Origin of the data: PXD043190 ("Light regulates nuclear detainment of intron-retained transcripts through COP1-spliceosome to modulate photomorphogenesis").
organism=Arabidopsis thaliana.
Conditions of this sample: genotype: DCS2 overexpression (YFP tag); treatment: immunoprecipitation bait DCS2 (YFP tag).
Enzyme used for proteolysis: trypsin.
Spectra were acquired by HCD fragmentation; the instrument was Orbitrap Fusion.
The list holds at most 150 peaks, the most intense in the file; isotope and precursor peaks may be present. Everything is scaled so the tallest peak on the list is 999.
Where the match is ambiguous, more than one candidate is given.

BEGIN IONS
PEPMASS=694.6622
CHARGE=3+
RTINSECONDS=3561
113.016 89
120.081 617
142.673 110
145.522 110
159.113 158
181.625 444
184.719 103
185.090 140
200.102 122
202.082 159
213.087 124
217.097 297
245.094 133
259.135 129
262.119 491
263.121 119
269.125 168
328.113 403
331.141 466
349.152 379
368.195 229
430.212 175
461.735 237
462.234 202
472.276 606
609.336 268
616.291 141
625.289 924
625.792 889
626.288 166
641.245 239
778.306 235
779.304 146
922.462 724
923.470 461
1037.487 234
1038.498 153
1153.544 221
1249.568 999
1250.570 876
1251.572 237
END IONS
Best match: FNSVQASVPDDPTDHPLDK
Confidence in the match: good
Also possible: none in contention
PTMs: none; Elemental formula: C90H136N24O33; Intensity explained: 78%; Bonds covered: 7 of 18; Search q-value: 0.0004; Order taken from the database: F1-N2, V4-V8, P9-D10, P12-D14, P16-K19
Peaks accounted for: {"1249.568": "y11", "625.289": "y11(2+)", "625.792": "y11(2+)+i", "1250.570": "y11+i", "922.462": "y8", "120.081": "imm F", "472.276": "y4", "262.119": "b2", "331.141": "b3-H2O", "923.470": "y8+i", "328.113": "internal PDD", "349.152": "b3", "609.336": "y5", "641.245": "internal PDDPTD", "1251.572": "y11+2i", "461.735": "y8(2+)", "1037.487": "y9", "462.234": "y8(2+)+i", "430.212": "b4-H2O", "202.082": "internal NS", "1038.498": "y9+i", "245.094": "b2-NH3", "213.087": "internal PD", "200.102": "internal QA", "263.121": "b2+i"}